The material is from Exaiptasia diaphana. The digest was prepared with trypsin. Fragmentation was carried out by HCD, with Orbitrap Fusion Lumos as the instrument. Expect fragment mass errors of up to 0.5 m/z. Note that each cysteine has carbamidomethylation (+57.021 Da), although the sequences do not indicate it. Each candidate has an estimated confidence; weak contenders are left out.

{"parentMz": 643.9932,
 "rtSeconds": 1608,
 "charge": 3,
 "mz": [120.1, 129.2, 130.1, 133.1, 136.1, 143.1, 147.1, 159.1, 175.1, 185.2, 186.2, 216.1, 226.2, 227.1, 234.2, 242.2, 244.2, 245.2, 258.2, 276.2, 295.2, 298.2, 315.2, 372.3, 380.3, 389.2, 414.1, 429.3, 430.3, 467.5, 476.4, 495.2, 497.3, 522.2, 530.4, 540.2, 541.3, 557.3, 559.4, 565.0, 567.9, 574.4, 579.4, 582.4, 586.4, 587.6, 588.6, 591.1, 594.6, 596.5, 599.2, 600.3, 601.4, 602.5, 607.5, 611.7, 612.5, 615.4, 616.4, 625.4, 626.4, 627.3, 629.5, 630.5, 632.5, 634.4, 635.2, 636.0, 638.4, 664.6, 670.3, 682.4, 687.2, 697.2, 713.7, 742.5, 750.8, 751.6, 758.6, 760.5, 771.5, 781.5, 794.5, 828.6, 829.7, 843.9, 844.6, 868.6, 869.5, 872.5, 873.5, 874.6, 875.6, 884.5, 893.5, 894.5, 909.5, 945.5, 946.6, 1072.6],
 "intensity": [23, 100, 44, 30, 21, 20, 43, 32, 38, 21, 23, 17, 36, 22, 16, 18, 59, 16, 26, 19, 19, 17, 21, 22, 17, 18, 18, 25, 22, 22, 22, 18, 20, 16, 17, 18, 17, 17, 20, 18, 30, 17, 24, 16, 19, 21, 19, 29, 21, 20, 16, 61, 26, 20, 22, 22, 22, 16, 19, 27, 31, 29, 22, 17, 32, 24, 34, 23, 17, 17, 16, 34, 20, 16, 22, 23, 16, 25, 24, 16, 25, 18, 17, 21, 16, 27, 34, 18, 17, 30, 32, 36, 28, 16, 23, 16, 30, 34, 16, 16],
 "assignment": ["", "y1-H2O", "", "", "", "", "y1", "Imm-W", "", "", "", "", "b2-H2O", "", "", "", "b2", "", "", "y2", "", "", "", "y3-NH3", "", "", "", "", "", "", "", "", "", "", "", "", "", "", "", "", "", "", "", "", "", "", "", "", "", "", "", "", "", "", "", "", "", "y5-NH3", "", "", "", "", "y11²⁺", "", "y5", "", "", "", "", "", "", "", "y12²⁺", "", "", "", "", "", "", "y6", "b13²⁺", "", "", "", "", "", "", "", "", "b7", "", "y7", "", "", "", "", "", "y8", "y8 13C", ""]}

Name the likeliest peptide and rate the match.
DQWKDQALANKNEIEK
Certainty: very high, 99%
Other contenders: -

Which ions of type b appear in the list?
b2, b7 and b13.

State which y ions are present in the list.
y1, y2, y5, y6, y7, y8, y11 and y12.

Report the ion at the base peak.
m/z 129.2 corresponds to y1-H2O, i.e. the last residue (K), charge 1+ after loss of water.

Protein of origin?
Uncharacterized protein (A0A913XZ32), residues 315 to 330 (other genes whose proteins hold it: 2).